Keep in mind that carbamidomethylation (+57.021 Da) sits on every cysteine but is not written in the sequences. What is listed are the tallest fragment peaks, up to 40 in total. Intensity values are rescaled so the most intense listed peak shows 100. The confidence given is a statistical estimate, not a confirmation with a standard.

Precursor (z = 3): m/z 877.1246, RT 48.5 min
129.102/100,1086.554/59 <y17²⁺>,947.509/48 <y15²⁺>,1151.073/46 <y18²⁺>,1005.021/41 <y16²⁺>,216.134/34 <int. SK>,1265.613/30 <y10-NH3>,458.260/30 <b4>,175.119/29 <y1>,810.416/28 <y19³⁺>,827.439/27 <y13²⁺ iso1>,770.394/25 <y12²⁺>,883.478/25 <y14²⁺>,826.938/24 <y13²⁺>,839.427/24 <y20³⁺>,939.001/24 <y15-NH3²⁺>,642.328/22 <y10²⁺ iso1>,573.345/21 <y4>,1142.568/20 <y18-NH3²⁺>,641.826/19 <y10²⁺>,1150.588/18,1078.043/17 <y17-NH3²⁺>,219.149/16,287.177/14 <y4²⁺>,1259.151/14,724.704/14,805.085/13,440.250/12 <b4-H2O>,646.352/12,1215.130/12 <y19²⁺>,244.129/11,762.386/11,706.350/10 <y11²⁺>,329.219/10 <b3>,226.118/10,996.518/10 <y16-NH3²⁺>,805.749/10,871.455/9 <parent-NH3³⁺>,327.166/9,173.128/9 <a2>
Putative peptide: LSKEYDQLLKEHSELQDRLER
Probability: 99%
Calculated monoisotopic mass: 2628.3507 Da; Intensity explained: 74%; Cleavages seen: 13 of 20; Species: Homo sapiens; Measured neutral mass: 2628.352 Da; Order not fixed by the main ion series: H12-D17, R18-E20

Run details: Source species: Homo sapiens. The sample: clinical group: histologically normal; time: fetal; material: ovary; extract: basic reversed-phase peptide fractionation; method: basic reversed-phase fractionation, LTQ Orbitrap Elite; fraction: 10. The protein sample was treated with trypsin for digestion. The peptide ions were fragmented by HCD.